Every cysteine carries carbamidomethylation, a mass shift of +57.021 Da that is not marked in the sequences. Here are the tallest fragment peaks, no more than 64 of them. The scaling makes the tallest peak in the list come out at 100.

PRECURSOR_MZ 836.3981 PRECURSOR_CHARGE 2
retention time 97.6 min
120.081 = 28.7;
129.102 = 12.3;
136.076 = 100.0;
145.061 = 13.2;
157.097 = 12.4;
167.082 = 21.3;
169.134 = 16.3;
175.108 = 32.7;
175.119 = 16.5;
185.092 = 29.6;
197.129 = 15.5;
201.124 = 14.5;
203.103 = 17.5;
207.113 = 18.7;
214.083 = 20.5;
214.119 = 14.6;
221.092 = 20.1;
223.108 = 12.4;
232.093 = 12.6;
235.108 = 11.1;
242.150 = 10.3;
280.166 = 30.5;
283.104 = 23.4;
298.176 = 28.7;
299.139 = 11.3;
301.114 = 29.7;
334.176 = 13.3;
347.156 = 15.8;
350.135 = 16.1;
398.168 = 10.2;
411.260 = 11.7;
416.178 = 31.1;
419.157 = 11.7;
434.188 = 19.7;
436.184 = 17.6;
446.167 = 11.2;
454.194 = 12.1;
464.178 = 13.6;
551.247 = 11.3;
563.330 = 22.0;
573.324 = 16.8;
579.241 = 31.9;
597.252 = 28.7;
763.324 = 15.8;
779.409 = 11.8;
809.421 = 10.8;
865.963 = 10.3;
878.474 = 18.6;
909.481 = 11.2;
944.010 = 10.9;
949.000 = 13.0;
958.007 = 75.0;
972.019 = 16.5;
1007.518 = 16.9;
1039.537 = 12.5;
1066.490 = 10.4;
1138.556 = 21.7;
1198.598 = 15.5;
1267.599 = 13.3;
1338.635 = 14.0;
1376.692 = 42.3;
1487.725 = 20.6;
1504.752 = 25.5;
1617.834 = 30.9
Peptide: YGLAEMEVTDQIFR
Match confidence: high
PTMs: none; Monoisotopic mass: 1670.7974 Da; Mass error: -9.4 ppm; Matched intensity: 24%; Protein match: Ornithine carbamoyltransferase, catabolic (arcB, P65601); Protein positions: 296-309; Taxon: Staphylococcus aureus
Peak annotations: 120.081: imm. F; 136.076: imm. Y; 175.119: y1; 221.092: b2; 242.150: internal GLA; 334.176: b3; 563.330: y4; 779.409: y6; 878.474: y7; 1007.518: y8; 1138.556: y9; 1267.599: y10; 1338.635: y11

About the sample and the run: The biological source of the sample is Staphylococcus aureus. The study asks how a phage-resistant clinical Staphylococcus aureus strain of sequence type 239 responds to infection with a Herelleviridae phage. Exponential cultures were either infected with phage vB_SauM-515A1 at MOI 10 or left uninfected for 30 min, in three biological replicates, and analysed by proteomics alongside transcriptomics. Conditions of this sample: strain: SA191REV (sequence type 239); material: cells; medium: LB. The proteins underwent trypsin digestion. Instrument | Q Exactive HF.